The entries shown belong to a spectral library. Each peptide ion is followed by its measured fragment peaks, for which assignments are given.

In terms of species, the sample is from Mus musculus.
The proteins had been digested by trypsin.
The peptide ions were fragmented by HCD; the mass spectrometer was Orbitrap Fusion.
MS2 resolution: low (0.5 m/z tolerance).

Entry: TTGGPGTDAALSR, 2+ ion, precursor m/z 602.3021
(129.21 6%),
(130.15 14%),
(157.10 9%) <y1-H2O>,
(159.08 4%),
(175.16 39%) <y1 or a2>,
(185.13 7%) <b2-H2O>,
(203.14 28%) <b2>,
(226.17 4%),
(242.12 12%) <b3-H2O>,
(244.20 8%) <y2-H2O>,
(262.18 11%) <y2>,
(299.18 7%) <b4-H2O>,
(317.19 11%) <b4>,
(352.11 4%),
(370.27 3%),
(371.25 3%),
(375.27 6%) <y3>,
(376.30 2%),
(435.36 21%) <y9-H2O(2+)>,
(444.40 100%) <y9(2+)>,
(446.31 8%) <y4>,
(463.73 7%) <y10-H2O(2+)>,
(472.90 26%) <y10(2+)>,
(492.43 21%) <y11-H2O(2+)>,
(501.45 20%) <y11(2+)>,
(517.36 16%) <y5>,
(551.98 13%) <y12(2+)>,
(571.43 20%),
(593.30 17%) <precursor-H2O(2+)>,
(594.00 16%),
(614.32 3%) <y6-H2O>,
(632.32 26%) <y6>,
(633.38 7%) <y6+i>,
(641.40 3%),
(666.44 3%),
(715.50 3%) <y7-H2O>,
(716.54 2%),
(733.34 13%) <y7>,
(734.28 5%) <y7+i>,
(790.38 18%) <y8>,
(791.38 7%) <y8+i>,
(866.50 6%),
(867.54 3%),
(869.43 2%) <y9-H2O>,
(870.40 2%),
(887.41 49%) <y9>,
(888.41 20%) <y9+i>,
(938.57 2%),
(944.47 17%) <y10>,
(945.47 9%) <y10+i>,
(961.48 9%),
(983.48 2%) <y11-H2O>,
(984.52 2%) <y11-NH3>,
(1001.48 74%) <y11>,
(1002.45 38%) <y11+i>,
(1003.54 3%),
(1102.54 2%) <y12>
Confidence in the match: 0.99